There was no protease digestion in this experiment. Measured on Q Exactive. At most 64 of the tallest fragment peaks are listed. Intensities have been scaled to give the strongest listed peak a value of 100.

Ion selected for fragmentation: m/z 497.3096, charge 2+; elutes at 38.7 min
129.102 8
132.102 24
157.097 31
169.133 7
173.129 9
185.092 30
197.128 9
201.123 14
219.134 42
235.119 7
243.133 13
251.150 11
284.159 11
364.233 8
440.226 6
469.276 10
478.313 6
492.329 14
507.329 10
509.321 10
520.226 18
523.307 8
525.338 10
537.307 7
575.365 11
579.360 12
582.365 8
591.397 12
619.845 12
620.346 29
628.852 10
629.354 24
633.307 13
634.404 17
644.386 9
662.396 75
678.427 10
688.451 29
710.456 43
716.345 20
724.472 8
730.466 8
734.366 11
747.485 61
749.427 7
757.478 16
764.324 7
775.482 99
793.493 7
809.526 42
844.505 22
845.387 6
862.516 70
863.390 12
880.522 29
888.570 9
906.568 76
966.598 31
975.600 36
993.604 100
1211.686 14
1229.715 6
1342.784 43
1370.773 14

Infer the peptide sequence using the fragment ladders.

The 2+ precursor ion, m/z 497.3096, has neutral mass 992.605 Da.

The y-ion series, read from the C-terminus, with a start of 19.018 (water plus a proton):
y1 132.102: +113.084 = L/I
y2 219.134: +87.032 = S
y4 469.276: +250.142 = a gap consistent with H + L/I
y5 582.365: +113.089 = L/I
y6 710.456: +128.091 = K
y7 809.526: +99.070 = V
y8 906.568: +97.042 = P
Between the last y ion and the whole peptide (MH+): 87.04 = S

b-ion series, N-terminus onward, starting at 1.007 (a proton):
b2 185.092: +184.085 = a gap consistent with P + S
b3 284.159: +99.067 = V
b5 525.338: +241.179 = a gap consistent with K + L/I
b6 662.396: +137.058 = H
b7 775.482: +113.086 = L/I
b8 862.516: +87.034 = S
From the last b ion to the whole peptide (MH+, less water): 113.09 = L/I

We match the spectrum to SPVKLHLSL, calculated mass 992.602 Da. The steps do not tell L from I, so the letters chosen there are not shown by the ladders.

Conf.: confident
Peak identities: 132.102 y(1), 157.097 a(2), 169.133 int PV-CO, 185.092 b(2), 197.128 int PV, 201.123 y(2)-H2O, 219.134 y(2), 251.150 int LH, 284.159 b(3), 364.233 int LHL, 469.276 y(4), 478.313 int VKLH, 492.329 int KLHL, 507.329 b(5)-H2O, 525.338 b(5), 575.365 int PVKLH, 582.365 y(5), 634.404 a(6), 644.386 b(6)-H2O, 662.396 b(6), 688.451 int PVKLHL, 710.456 y(6), 747.485 a(7), 757.478 b(7)-H2O, 775.482 b(7), 809.526 y(7), 844.505 b(8)-H2O, 862.516 b(8), 888.570 y(8)-H2O, 906.568 y(8), 993.604 precursor